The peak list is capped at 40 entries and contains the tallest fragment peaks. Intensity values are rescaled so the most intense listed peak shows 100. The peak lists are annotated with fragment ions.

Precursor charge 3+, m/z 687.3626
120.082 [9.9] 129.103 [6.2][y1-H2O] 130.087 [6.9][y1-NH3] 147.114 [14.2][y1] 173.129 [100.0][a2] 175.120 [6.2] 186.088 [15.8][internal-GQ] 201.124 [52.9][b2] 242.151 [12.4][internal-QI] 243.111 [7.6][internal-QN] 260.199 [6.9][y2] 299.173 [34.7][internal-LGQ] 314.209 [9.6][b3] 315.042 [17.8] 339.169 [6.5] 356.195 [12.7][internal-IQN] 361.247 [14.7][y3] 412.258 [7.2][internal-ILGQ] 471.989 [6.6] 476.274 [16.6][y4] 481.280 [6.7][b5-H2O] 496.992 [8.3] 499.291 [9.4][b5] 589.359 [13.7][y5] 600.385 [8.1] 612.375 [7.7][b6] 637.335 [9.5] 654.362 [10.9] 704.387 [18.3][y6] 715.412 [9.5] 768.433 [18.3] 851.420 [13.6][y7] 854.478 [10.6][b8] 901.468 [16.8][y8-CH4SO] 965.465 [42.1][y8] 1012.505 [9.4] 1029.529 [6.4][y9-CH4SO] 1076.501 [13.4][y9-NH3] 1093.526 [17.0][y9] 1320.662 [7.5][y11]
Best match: SILGQIQNLQNM[Oxidation]DLDTIK (confidence 0.99)
Explained intensity: 81%; Backbone bonds with an ion: 15 of 17; Protein match: Complexin-4 (CPLX4, Q7Z7G2); Protein positions: 122-139; Organism: Homo sapiens; Stretches of unproven order: S1-I2, G4-Q5

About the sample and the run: Taxonomy: Homo sapiens. For these spectra the fragmentation method was HCD.